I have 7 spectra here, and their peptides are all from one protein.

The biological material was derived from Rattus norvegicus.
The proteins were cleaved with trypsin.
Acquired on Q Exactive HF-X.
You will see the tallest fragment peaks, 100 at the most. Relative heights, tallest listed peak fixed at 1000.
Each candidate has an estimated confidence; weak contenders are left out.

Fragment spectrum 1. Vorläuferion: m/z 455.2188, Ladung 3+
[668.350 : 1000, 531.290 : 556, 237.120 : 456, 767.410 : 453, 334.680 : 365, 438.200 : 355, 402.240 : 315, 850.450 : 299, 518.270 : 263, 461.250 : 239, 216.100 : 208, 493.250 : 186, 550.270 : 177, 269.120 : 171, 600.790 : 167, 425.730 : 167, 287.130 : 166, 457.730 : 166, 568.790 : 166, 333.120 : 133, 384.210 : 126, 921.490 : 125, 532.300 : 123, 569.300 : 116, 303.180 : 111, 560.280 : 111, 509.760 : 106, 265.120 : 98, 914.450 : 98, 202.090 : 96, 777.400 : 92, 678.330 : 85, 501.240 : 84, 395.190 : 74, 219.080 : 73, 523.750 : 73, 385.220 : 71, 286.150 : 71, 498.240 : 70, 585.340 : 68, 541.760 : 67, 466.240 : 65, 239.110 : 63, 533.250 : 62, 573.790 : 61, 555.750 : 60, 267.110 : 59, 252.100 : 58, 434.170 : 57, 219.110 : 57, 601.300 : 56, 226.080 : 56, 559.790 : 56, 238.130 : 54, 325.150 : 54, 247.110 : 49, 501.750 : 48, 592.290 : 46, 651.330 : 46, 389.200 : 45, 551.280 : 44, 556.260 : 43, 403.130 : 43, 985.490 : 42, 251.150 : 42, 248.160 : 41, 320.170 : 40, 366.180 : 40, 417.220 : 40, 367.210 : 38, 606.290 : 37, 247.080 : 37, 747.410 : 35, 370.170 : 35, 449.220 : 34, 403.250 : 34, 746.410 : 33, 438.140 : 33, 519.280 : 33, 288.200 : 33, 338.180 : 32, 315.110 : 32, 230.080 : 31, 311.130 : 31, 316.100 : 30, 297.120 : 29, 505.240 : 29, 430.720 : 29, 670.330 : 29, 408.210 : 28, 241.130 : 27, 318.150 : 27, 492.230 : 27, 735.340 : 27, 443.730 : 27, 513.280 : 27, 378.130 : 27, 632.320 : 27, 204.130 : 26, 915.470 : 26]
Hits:
* YTNAM(ox)VHEVQR (0.99)
Peak identities: 303.180: y2; 402.240: y3; 531.290: y4; 668.350: y5; 334.680: y5++; 767.410: y6; 384.210: y6++; 914.450: y7; 457.730: y7++; 985.490: y8; 493.250: y8++; 550.270: y9++; 600.790: y10++; 265.120: b2; 286.150: y2-NH3; 385.220: y3-NH3; 513.280: y4-H2O; 651.330: y5-NH3; 850.450: y7-CH4SO; 425.730: y7-CH4SO++; 921.490: y8-CH4SO; 461.250: y8-CH4SO++; 518.270: y9-CH4SO++; 541.760: y9-NH3++; 592.290: y10-NH3++; 247.110: b2-H2O; 237.120: a2; 449.220: parent-H2O+++; 216.100: int(TN); 219.080: int(AM(ox)); 267.110: int(HE); 318.150: int(AM(ox)V); 366.180: int(VHE); 434.170: int(TNAM(ox))

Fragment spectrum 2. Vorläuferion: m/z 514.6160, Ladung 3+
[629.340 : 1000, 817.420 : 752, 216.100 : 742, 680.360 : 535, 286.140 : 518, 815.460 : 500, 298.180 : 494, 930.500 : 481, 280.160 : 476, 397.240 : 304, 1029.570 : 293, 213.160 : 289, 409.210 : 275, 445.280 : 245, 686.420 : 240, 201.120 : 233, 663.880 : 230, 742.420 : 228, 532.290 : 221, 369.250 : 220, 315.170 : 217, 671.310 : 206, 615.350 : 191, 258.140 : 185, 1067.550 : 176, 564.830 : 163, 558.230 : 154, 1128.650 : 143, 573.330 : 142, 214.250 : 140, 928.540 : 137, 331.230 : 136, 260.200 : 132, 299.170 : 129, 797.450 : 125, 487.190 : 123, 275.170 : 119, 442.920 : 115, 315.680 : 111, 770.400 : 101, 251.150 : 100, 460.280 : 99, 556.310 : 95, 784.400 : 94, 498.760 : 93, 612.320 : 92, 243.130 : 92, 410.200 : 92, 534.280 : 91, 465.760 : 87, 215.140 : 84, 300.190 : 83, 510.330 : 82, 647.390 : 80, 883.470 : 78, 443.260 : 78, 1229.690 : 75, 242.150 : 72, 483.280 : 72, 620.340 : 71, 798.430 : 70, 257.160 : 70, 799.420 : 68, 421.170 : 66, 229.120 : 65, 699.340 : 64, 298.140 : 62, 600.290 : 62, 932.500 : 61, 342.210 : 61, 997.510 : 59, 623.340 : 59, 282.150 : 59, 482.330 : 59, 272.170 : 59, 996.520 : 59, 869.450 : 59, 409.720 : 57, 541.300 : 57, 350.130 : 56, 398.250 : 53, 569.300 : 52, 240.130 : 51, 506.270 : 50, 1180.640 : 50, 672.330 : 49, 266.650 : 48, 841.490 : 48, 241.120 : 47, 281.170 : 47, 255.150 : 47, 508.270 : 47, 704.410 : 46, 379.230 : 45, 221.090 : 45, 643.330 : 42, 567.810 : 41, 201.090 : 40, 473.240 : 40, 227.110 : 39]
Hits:
* SQPTVVLHGYEALK (0.99)
Peak identities: 260.200: y2; 331.230: y3; 460.280: y4; 623.340: y5; 680.360: y6; 817.420: y7; 409.210: y7++; 930.500: y8; 465.760: y8++; 1029.570: y9; 1128.650: y10; 564.830: y10++; 1229.690: y11; 615.350: y11++; 663.880: y12++; 442.920: y12+++; 216.100: b2; 799.420: y7-H2O; 556.310: y10-NH3++; 300.190: int(TVV); 421.170: int(GYEA); 510.330: int(PTVVL); 647.390: int(PTVVLH)

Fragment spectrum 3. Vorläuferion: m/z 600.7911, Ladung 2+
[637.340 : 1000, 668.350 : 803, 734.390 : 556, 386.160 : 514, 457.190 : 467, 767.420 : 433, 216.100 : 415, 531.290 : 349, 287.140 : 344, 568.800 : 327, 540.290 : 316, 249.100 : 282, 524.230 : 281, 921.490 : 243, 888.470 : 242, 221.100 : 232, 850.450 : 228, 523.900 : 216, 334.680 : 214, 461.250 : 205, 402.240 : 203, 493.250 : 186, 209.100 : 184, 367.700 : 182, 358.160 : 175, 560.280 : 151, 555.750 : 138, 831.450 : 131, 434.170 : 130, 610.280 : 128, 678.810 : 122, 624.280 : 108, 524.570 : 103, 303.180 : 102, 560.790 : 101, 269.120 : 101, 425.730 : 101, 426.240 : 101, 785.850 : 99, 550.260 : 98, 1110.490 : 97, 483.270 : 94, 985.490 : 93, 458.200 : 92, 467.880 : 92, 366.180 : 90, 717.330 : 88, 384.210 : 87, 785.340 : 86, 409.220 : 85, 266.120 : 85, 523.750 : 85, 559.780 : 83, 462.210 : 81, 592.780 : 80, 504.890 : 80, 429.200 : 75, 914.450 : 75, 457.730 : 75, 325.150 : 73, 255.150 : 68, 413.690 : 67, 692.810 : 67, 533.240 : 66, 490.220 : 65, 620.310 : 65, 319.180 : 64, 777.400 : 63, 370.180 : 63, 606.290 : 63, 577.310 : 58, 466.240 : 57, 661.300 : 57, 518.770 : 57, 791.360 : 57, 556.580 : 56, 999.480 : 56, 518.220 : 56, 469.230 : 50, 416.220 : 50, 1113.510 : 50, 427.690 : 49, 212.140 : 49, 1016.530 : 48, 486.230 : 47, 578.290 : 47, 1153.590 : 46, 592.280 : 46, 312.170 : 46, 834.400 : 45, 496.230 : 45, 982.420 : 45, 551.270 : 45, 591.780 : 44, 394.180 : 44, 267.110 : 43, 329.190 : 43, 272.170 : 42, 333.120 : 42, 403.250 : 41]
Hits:
* TNAM(ox)VHEVQR (0.99)
Peak identities: 303.180: y2; 402.240: y3; 531.290: y4; 668.350: y5; 334.680: y5++; 767.420: y6; 384.210: y6++; 914.450: y7; 457.730: y7++; 985.490: y8; 493.250: y8++; 550.260: y9++; 216.100: b2; 287.140: b3; 434.170: b4; 533.240: b5; 850.450: y7-CH4SO; 425.730: y7-CH4SO++; 921.490: y8-CH4SO; 461.250: y8-CH4SO++; 269.120: b3-H2O; 591.780: parent-H2O++; 592.280: parent-NH3++; 366.180: int(VHE)

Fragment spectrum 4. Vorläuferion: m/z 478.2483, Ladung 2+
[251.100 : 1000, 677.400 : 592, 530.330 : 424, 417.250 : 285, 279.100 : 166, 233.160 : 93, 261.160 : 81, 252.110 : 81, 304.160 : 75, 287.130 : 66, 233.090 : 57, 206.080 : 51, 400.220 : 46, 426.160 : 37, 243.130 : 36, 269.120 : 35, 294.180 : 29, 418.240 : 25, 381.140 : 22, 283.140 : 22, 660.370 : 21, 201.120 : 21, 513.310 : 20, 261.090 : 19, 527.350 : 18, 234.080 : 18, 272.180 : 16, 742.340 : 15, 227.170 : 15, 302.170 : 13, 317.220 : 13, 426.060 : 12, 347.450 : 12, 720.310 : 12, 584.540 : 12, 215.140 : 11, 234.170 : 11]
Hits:
* DYFLIER (0.95)
Peak identities: 304.160: y2; 417.250: y3; 530.330: y4; 677.400: y5; 279.100: b2; 426.160: b3; 287.130: y2-NH3; 400.220: y3-NH3; 513.310: y4-NH3; 660.370: y5-NH3; 261.090: b2-H2O; 251.100: a2; 261.160: int(FL)

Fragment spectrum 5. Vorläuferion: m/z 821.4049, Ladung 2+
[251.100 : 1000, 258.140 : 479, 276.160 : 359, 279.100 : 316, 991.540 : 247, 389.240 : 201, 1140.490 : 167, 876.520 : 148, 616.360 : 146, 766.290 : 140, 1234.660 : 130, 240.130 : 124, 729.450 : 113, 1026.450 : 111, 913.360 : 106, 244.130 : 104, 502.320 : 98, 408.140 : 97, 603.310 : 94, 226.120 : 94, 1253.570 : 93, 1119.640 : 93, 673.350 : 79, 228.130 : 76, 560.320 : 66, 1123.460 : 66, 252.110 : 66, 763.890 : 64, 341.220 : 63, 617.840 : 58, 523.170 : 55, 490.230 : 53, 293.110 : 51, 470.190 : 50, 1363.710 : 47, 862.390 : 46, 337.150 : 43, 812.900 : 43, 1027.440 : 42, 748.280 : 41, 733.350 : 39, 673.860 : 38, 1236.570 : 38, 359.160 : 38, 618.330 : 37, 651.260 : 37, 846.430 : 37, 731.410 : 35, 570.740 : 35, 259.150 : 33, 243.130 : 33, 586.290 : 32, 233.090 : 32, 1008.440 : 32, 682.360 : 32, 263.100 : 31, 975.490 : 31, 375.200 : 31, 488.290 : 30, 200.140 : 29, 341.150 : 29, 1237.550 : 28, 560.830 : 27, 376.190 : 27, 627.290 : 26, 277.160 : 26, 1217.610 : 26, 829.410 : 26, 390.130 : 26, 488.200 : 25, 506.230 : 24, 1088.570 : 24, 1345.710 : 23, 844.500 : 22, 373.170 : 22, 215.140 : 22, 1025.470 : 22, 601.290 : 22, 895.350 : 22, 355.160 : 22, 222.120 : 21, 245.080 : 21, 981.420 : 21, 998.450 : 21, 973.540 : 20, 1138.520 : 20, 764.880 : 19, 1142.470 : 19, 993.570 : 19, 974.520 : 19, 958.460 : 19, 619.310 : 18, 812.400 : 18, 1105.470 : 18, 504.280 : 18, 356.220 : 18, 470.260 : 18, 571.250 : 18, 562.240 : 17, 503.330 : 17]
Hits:
* DYEDKDFLNLIEK (0.99)
Peak identities: 276.160: y2; 389.240: y3; 502.320: y4; 616.360: y5; 729.450: y6; 876.520: y7; 991.540: y8; 1119.640: y9; 560.320: y9++; 1234.660: y10; 617.840: y10++; 1363.710: y11; 682.360: y11++; 763.890: y12++; 279.100: b2; 408.140: b3; 523.170: b4; 651.260: b5; 766.290: b6; 913.360: b7; 1026.450: b8; 1140.490: b9; 570.740: b9++; 1253.570: b10; 627.290: b10++; 258.140: y2-H2O; 356.220: y6-H2O++; 973.540: y8-H2O; 974.520: y8-NH3; 1345.710: y11-H2O; 673.350: y11-H2O++; 390.130: b3-H2O; 748.280: b6-H2O; 895.350: b7-H2O; 1008.440: b8-H2O; 1123.460: b9-NH3; 562.240: b9-NH3++; 251.100: a2; 998.450: a8; 812.400: parent-H2O++; 812.900: parent-NH3++; 244.130: int(DK); 341.220: int(LNL); 355.160: int(EDK-H2O); 373.170: int(EDK); 375.200: int(FLN); 376.190: int(DFL); 470.260: int(NLIE); 488.200: int(EDKD); 488.290: int(FLNL); 490.230: int(DFLN); 504.280: int(KDFL)

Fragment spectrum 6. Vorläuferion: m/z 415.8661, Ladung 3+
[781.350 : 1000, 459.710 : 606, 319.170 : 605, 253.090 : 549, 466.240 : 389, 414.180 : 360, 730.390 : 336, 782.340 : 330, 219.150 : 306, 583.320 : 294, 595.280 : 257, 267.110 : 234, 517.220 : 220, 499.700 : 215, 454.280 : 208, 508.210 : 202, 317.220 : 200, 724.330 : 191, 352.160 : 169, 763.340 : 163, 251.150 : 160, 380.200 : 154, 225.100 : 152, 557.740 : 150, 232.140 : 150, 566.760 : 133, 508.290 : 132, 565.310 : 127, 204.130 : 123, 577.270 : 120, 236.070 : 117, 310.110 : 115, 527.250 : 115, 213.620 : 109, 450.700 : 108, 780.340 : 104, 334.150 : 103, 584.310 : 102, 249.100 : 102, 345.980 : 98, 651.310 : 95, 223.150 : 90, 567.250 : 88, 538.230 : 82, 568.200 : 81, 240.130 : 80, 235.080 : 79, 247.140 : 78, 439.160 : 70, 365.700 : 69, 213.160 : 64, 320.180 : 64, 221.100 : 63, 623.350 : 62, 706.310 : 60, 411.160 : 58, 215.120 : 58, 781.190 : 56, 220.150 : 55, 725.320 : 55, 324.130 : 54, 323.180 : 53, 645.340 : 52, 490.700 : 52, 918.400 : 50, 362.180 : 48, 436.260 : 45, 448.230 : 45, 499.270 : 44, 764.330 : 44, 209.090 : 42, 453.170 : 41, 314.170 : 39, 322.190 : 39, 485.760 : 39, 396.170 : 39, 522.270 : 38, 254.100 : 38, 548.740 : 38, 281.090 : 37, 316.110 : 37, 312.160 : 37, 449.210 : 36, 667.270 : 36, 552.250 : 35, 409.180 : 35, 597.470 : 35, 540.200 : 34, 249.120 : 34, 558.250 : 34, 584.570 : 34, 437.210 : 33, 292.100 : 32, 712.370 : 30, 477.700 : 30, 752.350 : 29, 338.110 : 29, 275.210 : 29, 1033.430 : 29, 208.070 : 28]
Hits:
* LVDHGEEFSGR (0.99)
Peak identities: 232.140: y2; 319.170: y3; 466.240: y4; 595.280: y5; 724.330: y6; 781.350: y7; 918.400: y8; 459.710: y8++; 1033.430: y9; 517.220: y9++; 566.760: y10++; 213.160: b2; 522.270: b5; 651.310: b6; 780.340: b7; 448.230: y4-H2O; 449.210: y4-NH3; 577.270: y5-H2O; 706.310: y6-H2O; 763.340: y7-H2O; 764.330: y7-NH3; 450.700: y8-H2O++; 508.210: y9-H2O++; 557.740: y10-H2O++; 558.250: y10-NH3++; 324.130: int(HGE); 352.160: int(VDH); 409.180: int(VDHG); 439.160: int(DHGE); 453.170: int(HGEE)

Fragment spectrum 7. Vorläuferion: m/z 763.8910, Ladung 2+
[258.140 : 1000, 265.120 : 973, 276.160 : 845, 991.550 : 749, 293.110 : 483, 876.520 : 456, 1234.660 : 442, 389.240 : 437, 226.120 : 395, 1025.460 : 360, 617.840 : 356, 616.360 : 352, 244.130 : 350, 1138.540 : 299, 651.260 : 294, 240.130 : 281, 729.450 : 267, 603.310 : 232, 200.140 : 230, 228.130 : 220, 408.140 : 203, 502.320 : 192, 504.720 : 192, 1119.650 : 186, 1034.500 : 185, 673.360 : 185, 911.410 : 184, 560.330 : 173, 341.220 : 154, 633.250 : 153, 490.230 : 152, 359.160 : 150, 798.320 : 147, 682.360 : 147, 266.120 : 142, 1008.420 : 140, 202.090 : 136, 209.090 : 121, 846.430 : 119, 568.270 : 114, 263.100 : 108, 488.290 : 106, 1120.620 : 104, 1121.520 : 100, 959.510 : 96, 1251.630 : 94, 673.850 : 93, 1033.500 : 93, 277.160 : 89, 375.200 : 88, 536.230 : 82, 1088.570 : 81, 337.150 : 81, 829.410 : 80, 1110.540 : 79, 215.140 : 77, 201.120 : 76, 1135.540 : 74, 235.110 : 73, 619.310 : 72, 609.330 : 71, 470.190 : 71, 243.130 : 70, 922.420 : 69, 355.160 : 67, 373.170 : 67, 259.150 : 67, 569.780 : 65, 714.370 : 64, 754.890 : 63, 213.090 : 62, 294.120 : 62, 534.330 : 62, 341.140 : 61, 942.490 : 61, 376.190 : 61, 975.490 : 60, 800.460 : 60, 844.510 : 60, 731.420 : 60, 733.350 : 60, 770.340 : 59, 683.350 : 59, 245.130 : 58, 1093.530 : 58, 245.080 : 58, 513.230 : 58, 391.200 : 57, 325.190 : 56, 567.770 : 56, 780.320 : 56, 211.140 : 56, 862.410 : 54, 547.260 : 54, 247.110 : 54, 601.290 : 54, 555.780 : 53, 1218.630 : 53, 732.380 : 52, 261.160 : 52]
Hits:
* YEDKDFLNLIEK (0.99)
Peak identities: 276.160: y2; 389.240: y3; 502.320: y4; 616.360: y5; 729.450: y6; 876.520: y7; 991.550: y8; 1119.650: y9; 560.330: y9++; 1234.660: y10; 617.840: y10++; 682.360: y11++; 293.110: b2; 408.140: b3; 536.230: b4; 651.260: b5; 798.320: b6; 911.410: b7; 1025.460: b8; 513.230: b8++; 1138.540: b9; 569.780: b9++; 1251.630: b10; 258.140: y2-H2O; 609.330: y10-NH3++; 673.360: y11-H2O++; 673.850: y11-NH3++; 633.250: b5-H2O; 780.320: b6-H2O; 1008.420: b8-NH3; 504.720: b8-NH3++; 1121.520: b9-NH3; 265.120: a2; 770.340: a6; 1110.540: a9; 754.890: parent-H2O++; 235.110: int(DF-CO); 244.130: int(DK); 261.160: int(FL); 263.100: int(DF); 341.220: int(LNL); 355.160: int(EDK-H2O); 373.170: int(EDK); 375.200: int(FLN); 391.200: int(KDF); 488.290: int(FLNL); 490.230: int(DFLN)

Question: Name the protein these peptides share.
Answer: Cytochrome P450 2C13, male-specific (Cyp2c13, P20814).

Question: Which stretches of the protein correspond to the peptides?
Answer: SQPTVVLHGYEALK (71-84), LVDHGEEFSGR (87-97), DYEDKDFLNLIEK (188-200), YEDKDFLNLIEK (189-200), DYFLIER (265-271), YTNAMVHEVQR (347-357), TNAMVHEVQR (348-357).

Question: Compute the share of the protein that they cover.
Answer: Sequence coverage: 56/490 residues, 11%.